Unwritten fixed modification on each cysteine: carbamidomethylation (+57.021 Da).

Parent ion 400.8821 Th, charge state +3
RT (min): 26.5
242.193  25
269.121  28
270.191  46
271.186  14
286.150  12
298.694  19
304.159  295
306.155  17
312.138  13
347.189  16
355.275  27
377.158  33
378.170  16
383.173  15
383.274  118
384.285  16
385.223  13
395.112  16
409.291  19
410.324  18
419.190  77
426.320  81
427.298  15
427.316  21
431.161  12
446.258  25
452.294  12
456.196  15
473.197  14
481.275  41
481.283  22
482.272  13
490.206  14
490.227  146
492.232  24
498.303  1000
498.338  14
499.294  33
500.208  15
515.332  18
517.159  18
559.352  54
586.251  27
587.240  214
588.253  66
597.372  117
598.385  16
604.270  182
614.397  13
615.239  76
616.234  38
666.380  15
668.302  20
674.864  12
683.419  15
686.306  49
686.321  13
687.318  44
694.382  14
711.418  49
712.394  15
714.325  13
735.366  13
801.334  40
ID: RLIDVNADER
P(correct): 0.99
Matched intensity: 71%
Backbone bonds with an ion: 7 of 9
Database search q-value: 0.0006
From protein: Small ribosomal subunit protein uS10 (rps10, A0ABY6HK25)
Location: 71-80
Species: Candidatus Lokiarchaeum
Order not shown by the fragments: R1-L2, E9-R10
Assigned peaks: 304.159 -> y2+, 419.190 -> y3+, 490.227 -> y4+, 604.270 -> y5+, 270.191 -> b2+, 383.274 -> b3+, 498.303 -> b4+, 597.372 -> b5+, 711.418 -> b6+, 286.150 -> y2-H2O+, 473.197 -> y4-NH3+, 586.251 -> y5-H2O+, 587.240 -> y5-NH3+, 686.306 -> y6-NH3+, 801.334 -> y7-NH3+, 481.275 -> b4-NH3+, 694.382 -> b6-NH3+, 242.193 -> a2+, 355.275 -> a3+, 683.419 -> a6+

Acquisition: Sampled organism(s): Candidatus Lokiarchaeum ossiferum. Recorded for this sample: material: formaldehyde-crosslinked cell lysate; treatment: IgG beads (control); extract: immunoprecipitation, on-bead digest. The digestion used trypsin. Note that the instrument was timsTOF HT.